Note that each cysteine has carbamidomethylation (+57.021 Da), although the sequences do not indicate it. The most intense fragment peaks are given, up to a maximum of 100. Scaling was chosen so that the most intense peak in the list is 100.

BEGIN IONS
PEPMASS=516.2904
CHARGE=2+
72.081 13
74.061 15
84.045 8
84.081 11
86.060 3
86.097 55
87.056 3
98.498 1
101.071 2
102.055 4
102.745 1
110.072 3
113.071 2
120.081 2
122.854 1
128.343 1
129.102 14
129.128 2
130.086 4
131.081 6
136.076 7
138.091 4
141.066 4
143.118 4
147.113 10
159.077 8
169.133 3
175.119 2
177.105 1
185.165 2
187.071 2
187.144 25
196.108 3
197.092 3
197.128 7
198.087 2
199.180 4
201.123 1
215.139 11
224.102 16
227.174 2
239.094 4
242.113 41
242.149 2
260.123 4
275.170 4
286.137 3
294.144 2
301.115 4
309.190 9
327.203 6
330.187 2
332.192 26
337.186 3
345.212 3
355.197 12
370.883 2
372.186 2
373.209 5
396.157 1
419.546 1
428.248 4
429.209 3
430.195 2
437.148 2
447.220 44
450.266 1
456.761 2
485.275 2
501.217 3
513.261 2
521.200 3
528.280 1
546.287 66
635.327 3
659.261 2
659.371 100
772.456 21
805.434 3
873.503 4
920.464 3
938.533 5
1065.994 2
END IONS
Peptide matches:
1. GTTIIVN(+0.98)GGAK - 0.99
Mods: deamidation on N7 | Molecular formula: C44H78N12O16 | Calculated monoisotopic mass: 1030.5659 Da | Error: +0.4 ppm | Matched intensity: 78% | Backbone bonds with an ion: 8 of 10 | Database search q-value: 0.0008 | Source protein: HmuY protein (BKM63_02615, A0A1J7CNH2) | Residues: 79-89 | Protein's organism: Flavobacterium johnsoniae
Peaks accounted for: 72.081 (V immonium), 74.061 (T immonium), 84.081 (K-NH3 immonium), 86.097 (L/I immonium), 129.102 (y(1)-H2O), 130.086 (y(1)-NH3), 131.081 (a(2)), 141.066 (b(2)-H2O), 147.113 (y(1)), 159.077 (b(2)), 187.144 (internal TI-CO), 197.128 (internal TI-H2O), 199.180 (internal II-CO), 201.123 (y(2)-NH3), 215.139 (internal TI), 227.174 (internal II), 242.113 (b(3)-H2O), 260.123 (b(3)), 275.170 (y(3)), 301.115 (internal N(+0.98)GGA), 330.187 (y(7)^2), 332.192 (y(4)), 345.212 (a(4)), 355.197 (b(4)-H2O), 373.209 (b(4)), 428.248 (y(9)-H2O^2), 430.195 (y(5)-NH3), 447.220 (y(5)), 546.287 (y(6)), 659.371 (y(7)), 772.456 (y(8)), 873.503 (y(9))

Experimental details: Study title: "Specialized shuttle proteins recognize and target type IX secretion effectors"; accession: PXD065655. The sample material stems from Flavobacterium johnsoniae. Recorded for this sample: strain: CJ1827 (streptomycin-resistant derivative of ATCC 17061); material: cell lysate; medium: Casitone Yeast Extract (CYE); extract: anti-GFP co-immunoprecipitation after DSSO cross-linking. The proteins had been digested by trypsin. Instrument for these spectra: Q Exactive Plus. Fragment peaks have been charge-reduced to 1+ wherever their charge could be determined.